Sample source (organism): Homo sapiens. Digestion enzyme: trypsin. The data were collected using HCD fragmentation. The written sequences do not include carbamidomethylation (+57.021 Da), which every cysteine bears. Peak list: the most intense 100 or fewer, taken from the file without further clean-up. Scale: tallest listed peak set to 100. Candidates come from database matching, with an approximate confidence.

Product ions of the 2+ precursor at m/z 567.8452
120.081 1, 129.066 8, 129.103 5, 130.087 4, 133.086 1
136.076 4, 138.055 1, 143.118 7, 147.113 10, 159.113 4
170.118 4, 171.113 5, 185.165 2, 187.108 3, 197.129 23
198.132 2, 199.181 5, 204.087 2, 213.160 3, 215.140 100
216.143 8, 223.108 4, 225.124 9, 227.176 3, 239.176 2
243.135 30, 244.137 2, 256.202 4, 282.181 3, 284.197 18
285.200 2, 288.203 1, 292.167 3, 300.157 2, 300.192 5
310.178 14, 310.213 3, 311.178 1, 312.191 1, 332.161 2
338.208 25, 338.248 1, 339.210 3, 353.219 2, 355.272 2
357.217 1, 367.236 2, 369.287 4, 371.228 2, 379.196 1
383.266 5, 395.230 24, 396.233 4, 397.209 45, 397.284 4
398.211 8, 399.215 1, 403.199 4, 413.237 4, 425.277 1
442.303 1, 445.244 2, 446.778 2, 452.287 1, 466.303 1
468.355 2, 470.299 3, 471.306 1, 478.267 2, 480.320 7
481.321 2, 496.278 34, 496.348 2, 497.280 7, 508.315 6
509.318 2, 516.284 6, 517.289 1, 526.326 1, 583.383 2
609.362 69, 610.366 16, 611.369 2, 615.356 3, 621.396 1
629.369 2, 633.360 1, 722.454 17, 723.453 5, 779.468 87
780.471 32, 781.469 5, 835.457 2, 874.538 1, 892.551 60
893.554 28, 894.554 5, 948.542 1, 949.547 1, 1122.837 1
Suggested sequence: EILGIIVSYK, 0.70; or ELLGILVSYK, 0.30
Mass alone cannot separate the I and L versions.
Measured neutral mass: 1133.676 Da
Annotated peaks, taking the likeliest candidate: 129.10: y1-H2O, 130.09: y1-NH3, 136.08: imm(Y), 143.12: int(LG-CO), 147.11: y1, 159.11: int(VS-CO), 171.11: int(LG), 185.17: int(IV-CO), 187.11: int(VS), 199.18: int(IL-CO), 213.16: int(IV), 215.14: a2, 216.14: a2+i, 225.12: b2-H2O, 227.18: int(IL), 243.14: b2, 244.14: b2+i, 282.18: int(IVS-H2O), 284.20: int(ILG), 285.20: int(ILG)+i, 292.17: y2-H2O, 300.19: int(IVS), 310.18: y2, 338.21: b3-H2O, 339.21: b3-H2O+i, 379.20: y3-H2O, 383.27: int(GIIV), 395.23: b4-H2O, 396.23: b4-H2O+i, 397.21: y3, 397.28: int(ILGI), 398.21: y3+i, 399.22: y3+2i, 413.24: b4, 446.78: y8^2, 478.27: y4-H2O, 496.28: y4, 497.28: y4+i, 508.32: b5-H2O, 509.32: b5-H2O+i, 526.33: b5, 609.36: y5, 610.37: y5+i, 611.37: y5+2i, 621.40: b6-H2O, 779.47: y7, 780.47: y7+i, 781.47: y7+2i, 874.54: y8-H2O, 892.55: y8, 893.55: y8+i, 894.55: y8+2i